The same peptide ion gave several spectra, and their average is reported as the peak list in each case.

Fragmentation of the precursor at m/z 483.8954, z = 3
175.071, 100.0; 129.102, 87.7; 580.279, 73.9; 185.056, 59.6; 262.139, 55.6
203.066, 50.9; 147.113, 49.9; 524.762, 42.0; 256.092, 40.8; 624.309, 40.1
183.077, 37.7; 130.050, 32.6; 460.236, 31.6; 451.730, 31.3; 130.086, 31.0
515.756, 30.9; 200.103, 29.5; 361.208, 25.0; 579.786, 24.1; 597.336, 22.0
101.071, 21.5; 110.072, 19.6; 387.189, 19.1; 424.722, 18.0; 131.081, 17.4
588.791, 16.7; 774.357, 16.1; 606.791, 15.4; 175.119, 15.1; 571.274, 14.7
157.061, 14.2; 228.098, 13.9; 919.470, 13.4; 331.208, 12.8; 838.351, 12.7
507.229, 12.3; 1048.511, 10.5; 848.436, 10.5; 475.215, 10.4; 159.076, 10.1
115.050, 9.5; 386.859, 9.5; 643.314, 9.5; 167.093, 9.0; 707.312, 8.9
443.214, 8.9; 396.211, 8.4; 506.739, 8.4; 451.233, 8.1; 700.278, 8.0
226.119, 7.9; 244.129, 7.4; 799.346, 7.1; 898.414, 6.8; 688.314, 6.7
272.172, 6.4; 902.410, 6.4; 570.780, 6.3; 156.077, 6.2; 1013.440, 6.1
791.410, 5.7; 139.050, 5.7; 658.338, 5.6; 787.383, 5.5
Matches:
- DSAQEAGH(cam)HVVDK | 0.95
Modified residues: carbamidomethylation on H8; Formula: C59H92N20O23; Monoisotopic mass: 1448.6644 Da; Share of listed intensity explained: 73%; Backbone bonds with an ion: 10 of 12; Protein match: Molybdenum cofactor biosynthesis protein B (moaB, P0AEZ9); Taxon: Escherichia coli
What each peak is: 101.071 -> imm Q; 110.072 -> imm H; 129.102 -> y1-H2O; 130.086 -> y1-NH3; 131.081 -> internal-SA-CO; 147.113 -> y1; 159.076 -> internal-SA; 175.071 -> a2; 185.056 -> b2-H2O; 200.103 -> internal-AQ; 203.066 -> b2; 244.129 -> y2-H2O; 256.092 -> b3-H2O; 262.139 -> y2; 361.208 -> y3; 396.211 -> y6^2+; 424.722 -> y7^2+; 451.233 -> y8-H2O^2+; 451.730 -> y8-NH3^2+; 460.236 -> y8^2+; 515.756 -> y9-H2O^2+; 524.762 -> y9^2+; 579.786 -> y10-H2O^2+; 580.279 -> y10-NH3^2+; 588.791 -> y10^2+; 597.336 -> y5; 624.309 -> y11^2+; 791.410 -> y6; 848.436 -> y7; 919.470 -> y8; 1048.511 -> y9

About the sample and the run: Sample: Escherichia coli. These are HCD spectra.